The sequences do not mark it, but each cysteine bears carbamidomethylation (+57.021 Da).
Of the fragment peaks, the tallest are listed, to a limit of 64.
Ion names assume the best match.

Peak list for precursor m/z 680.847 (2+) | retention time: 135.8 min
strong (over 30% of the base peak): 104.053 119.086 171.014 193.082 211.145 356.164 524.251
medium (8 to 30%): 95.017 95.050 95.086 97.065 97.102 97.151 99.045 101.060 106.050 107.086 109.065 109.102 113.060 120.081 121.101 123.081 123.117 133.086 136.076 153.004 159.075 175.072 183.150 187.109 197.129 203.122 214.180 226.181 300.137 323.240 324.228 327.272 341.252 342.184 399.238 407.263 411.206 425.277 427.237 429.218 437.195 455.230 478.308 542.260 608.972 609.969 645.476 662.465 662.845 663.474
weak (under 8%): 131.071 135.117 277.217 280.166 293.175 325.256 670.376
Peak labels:
106.050: y1 +S
193.082: y2 +S
356.164: b3 +(pyro)-QLM
455.230: b4 +V
542.260: b5 +S
175.072: y2-H2O
670.376: y7-H2O
524.251: b5-H2O
197.129: a2
427.237: a4
324.228: internal PLL
342.184: internal MPL
425.277: internal PLLT
429.218: internal SMPL
104.053: Imm-M
Peptide: (pyro)-QLMVSMPLLTASS
Estimated probability: 90%
Molecular formula: C59H101N13O19S2
Calculated mass: 1359.6778 Da
Share of listed intensity explained: 36%
Backbone bonds with an ion: 5 of 12

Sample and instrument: The sample under study is from Mus musculus. Experimental condition: genotype: wild type. Proteolysis: trypsin. For these spectra the fragmentation method was HCD.